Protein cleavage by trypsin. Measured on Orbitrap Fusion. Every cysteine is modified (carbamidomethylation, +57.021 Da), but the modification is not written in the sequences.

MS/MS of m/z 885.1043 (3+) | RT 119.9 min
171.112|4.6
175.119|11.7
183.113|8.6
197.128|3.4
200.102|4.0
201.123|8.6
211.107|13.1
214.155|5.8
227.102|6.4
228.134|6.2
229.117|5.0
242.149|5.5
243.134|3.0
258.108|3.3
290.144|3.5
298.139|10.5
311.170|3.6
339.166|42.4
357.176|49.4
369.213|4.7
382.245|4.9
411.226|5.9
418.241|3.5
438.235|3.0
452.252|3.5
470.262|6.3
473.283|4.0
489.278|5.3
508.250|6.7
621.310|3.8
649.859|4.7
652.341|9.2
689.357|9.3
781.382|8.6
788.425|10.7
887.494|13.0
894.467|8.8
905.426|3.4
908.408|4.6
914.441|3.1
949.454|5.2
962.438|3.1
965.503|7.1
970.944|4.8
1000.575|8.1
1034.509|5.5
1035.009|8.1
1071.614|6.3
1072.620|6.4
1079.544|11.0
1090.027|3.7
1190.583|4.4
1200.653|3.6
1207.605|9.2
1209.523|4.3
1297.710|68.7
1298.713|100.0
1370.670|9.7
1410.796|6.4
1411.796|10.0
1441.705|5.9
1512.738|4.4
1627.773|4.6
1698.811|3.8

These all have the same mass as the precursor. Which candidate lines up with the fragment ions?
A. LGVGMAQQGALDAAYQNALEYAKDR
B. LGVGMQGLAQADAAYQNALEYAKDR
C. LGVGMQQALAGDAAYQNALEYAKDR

B, which is LGVGMQGLAQADAAYQNALEYAKDR.

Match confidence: very strong
Peak labels: 171.112 (b2+) | 175.119 (y1+) | 242.149 (internal-GLA) | 258.108 (internal-ADA) | 290.144 (y2+) | 418.241 (y3+) | 489.278 (y4+) | 652.341 (y5+) | 781.382 (y6+) | 894.467 (y7+) | 905.426 (y16-NH3++) | 949.454 (y17++) | 965.503 (y8+) | 1034.509 (y19++) | 1035.009 (y19++ isotope) | 1079.544 (y9+) | 1090.027 (y20-NH3++) | 1190.583 (y10-NH3+) | 1207.605 (y10+) | 1370.670 (y11+) | 1441.705 (y12+) | 1512.738 (y13+) | 1627.773 (y14+) | 1698.811 (y15+)
Probably co-isolated: EVQLPEAIVVSELANR [z=2] - 229.117 (b2+) | 357.176 (b3+) | 470.262 (b4+) | 473.283 (y4+) | 689.357 (y6+) | 788.425 (y7+) | 887.494 (y8+) | 1000.575 (y9+) | 1071.614 (y10+) | 1200.653 (y11+) | 1297.710 (y12+) | 1410.796 (y13+)